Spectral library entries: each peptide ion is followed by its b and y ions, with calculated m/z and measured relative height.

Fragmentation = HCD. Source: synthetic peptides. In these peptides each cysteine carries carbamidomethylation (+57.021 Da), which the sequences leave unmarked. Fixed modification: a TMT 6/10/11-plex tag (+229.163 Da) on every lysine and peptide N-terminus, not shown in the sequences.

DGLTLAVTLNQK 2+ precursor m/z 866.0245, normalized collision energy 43
345.197 70 b1
376.276 53 y1
402.219 65 b2
504.334 19 y2
515.303 67 b3
616.350 95 b4
618.377 43 y3
729.434 75 b5
731.461 14 y4
800.472 100 b6
832.509 23 y5
899.540 31 b7
931.577 10 y6
1000.588 14 b8
1002.615 14 y7

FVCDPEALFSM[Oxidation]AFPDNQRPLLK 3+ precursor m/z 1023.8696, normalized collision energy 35
350.252 1 y4++
376.276 20 y1
377.239 27 b1
428.303 1 y5++
476.307 17 b2
489.360 6 y2
492.332 1 y6++
549.353 35 y7++
636.338 10 b3
655.393 12 y9++
699.497 23 y4
728.927 7 y10++
751.365 100 b4
764.446 6 y11++
855.598 2 y5
881.480 3 y13++
977.460 14 b6
1011.556 1 y15++
1047.074 1 y16++
1048.497 26 b7
1097.699 11 y7
1160.122 11 y18++
1161.581 19 b8
1212.726 2 y8
1308.650 7 b9
1309.779 36 y9
1347.185 2 y21++
1395.682 4 b10
1456.847 11 y10
1527.885 7 y11

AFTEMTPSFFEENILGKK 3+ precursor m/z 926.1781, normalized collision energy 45
301.207 50 b1
367.270 1 y2++
376.276 37 y1
395.781 3 y3++
452.323 3 y4++
508.865 2 y5++
549.323 33 b3
678.366 100 b4
733.534 7 y2
790.555 21 y3
809.406 47 b5
903.639 12 y4
910.454 37 b6
1016.723 2 y5
1094.539 7 b8
1130.766 2 y6

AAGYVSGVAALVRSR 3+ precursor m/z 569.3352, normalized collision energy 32
175.119 100 y1
262.151 27 y2
301.207 28 b1
315.706 7 y5++
351.224 15 y6++
372.244 10 b2
386.743 37 y7++
429.266 15 b3
436.277 9 y8++
464.788 15 y9++
508.304 22 y10++
517.320 28 y4
557.838 10 y11++
592.329 94 b4
630.405 24 y5
639.370 9 y12++
667.881 11 y13++
691.398 38 b5
701.442 35 y6
703.399 38 y14++
722.927 22 b13++
766.443 30 b14++
772.479 34 y7
778.430 13 b6
835.451 72 b7
934.520 17 b8
1005.557 7 b9
1015.601 9 y10
1076.594 10 b10

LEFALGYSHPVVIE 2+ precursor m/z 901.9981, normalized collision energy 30
261.145 3 y2
343.254 5 b1
360.213 4 y3
472.297 7 b2
556.334 25 y5
619.365 5 b3
624.335 46 b9++
672.861 16 b10++
690.402 8 b4
693.393 3 y6
722.395 86 b11++
771.930 100 b12++
780.425 1 y7
803.486 10 b5
828.472 33 b13++
860.508 9 b6
1000.510 1 y9
1023.571 11 b7
1110.603 24 b8
1247.662 14 b9

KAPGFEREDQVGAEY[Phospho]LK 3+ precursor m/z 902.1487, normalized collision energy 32
376.276 23 y1
489.360 4 y2
587.428 15 b1
622.879 6 b7++
658.465 9 b2
687.401 5 b8++
732.389 9 y3
744.914 100 b9++
808.943 22 b10++
858.478 18 b11++
861.432 4 y4
886.988 7 b12++
922.507 9 b13++
932.469 8 y5
987.028 11 b14++
989.491 18 y6
1023.990 12 y15++
1059.509 9 y16++
1108.543 7 b15++
1165.085 5 b16++
1216.618 8 y8

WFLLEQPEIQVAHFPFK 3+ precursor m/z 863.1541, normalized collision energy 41
310.702 1 y3++
376.276 34 y1
416.250 20 b1
523.344 14 y2
563.318 31 b2
620.397 100 y3
676.402 48 b3
767.465 27 y4
789.486 39 b4
904.524 5 y5
918.529 37 b5
975.561 4 y6
1046.587 39 b6
1074.630 2 y7
1272.683 8 b8
1385.767 2 b9
1513.825 1 b10

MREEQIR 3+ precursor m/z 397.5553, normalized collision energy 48
175.119 100 y1
259.160 8 b2++
288.203 11 y2
323.681 8 b3++
361.211 21 b1
388.202 10 b4++
416.262 12 y3
545.304 8 y4
674.347 9 y5

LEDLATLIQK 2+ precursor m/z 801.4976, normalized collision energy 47
343.254 33 b1
376.276 30 y1
472.297 21 b2
504.334 21 y2
587.324 100 b3
617.418 9 y3
700.408 21 b4
730.502 3 y4
771.445 21 b5
831.550 2 y5
872.493 11 b6
902.587 2 y6
985.577 2 b7

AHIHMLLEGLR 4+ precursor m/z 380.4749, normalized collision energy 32
144.605 1 y2++
175.119 22 y1
276.179 1 b3++
288.203 3 y2
301.207 2 b1
344.708 100 b4++
410.228 37 b5++
411.232 4 b9+++
438.266 17 b2
466.771 10 b6++
474.267 27 y4
551.350 30 b3
587.351 7 y5
688.409 4 b4

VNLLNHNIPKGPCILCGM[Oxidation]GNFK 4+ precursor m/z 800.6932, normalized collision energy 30
376.276 31 y1
460.779 21 b6++
517.801 100 b7++
523.344 24 y2
529.752 7 y7++
534.668 3 b10+++
556.366 7 b3
574.343 52 b8++
637.387 14 y3
639.370 10 b13+++
669.450 10 b4
677.064 14 b14+++
694.409 38 y4
714.759 21 b15+++
768.102 7 b16+++
783.493 28 b5
787.110 10 b17+++
830.009 3 b11++
836.121 3 b18+++
841.444 7 y5
898.465 17 y6
920.552 3 b6
958.551 7 b13++
1015.093 7 b14++
1027.043 45 y14++
1034.594 3 b7
1058.496 14 y7
1071.635 10 b15++
1083.586 3 y15++
1147.678 7 b8
1151.650 3 b16++
1171.580 7 y8